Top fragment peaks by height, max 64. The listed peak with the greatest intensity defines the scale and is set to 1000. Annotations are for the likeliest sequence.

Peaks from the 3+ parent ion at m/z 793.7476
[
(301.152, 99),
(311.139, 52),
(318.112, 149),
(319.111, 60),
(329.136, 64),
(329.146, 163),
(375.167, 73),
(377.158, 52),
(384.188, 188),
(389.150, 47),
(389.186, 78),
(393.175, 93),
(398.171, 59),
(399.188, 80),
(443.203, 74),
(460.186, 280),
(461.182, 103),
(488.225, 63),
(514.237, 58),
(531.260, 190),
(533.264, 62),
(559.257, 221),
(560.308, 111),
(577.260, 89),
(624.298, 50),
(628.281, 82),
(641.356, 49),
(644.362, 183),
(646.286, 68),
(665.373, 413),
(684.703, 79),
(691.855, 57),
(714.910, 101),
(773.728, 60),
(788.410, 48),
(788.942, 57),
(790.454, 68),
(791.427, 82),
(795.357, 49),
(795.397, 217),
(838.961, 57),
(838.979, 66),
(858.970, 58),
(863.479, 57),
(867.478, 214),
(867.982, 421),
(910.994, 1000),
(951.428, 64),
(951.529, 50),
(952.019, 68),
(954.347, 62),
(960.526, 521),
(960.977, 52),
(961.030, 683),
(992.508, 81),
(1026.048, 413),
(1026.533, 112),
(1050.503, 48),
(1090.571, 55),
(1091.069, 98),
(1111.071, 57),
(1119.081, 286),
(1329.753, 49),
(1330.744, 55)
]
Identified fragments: y6 = 644.362; y7 = 791.427; y10^2 = 560.308; y12 = 1329.753; y12^2 = 665.373; y13^2 = 714.910; y15^2 = 838.961; y16^2 = 867.478; y19^2 = 1026.048; y20^2 = 1090.571; y21^2 = 1119.081; b4 = 329.146; b7 = 646.286; b10 = 951.428; b11 = 1050.503; y16-NH3^2 = 858.970; b4-H2O = 311.139; b7-H2O = 628.281; a4 = 301.152; M(ox)VAG internal = 375.167; PTEA internal = 399.188; y16^2 13C = 867.982; y20^2 13C = 1091.069
Possible identities: {"AAGEM(ox)VAGTFVPIKEAFPTEAVK": "high"}
Mods: oxidation on M5
Matched intensity: 37%
Bonds covered: 10 of 22
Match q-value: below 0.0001
Observed mass: 2378.221 Da
Order taken from the database: M5-A7, T9-F10, P12-I13, K14-A16, P18-K23

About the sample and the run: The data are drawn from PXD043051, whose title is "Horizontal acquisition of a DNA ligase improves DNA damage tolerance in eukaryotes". The specimen is from Adineta vaga. Conditions of this sample: material: whole animal soluble protein extract. Enzyme used for proteolysis: trypsin. Data acquired on timsTOF Pro.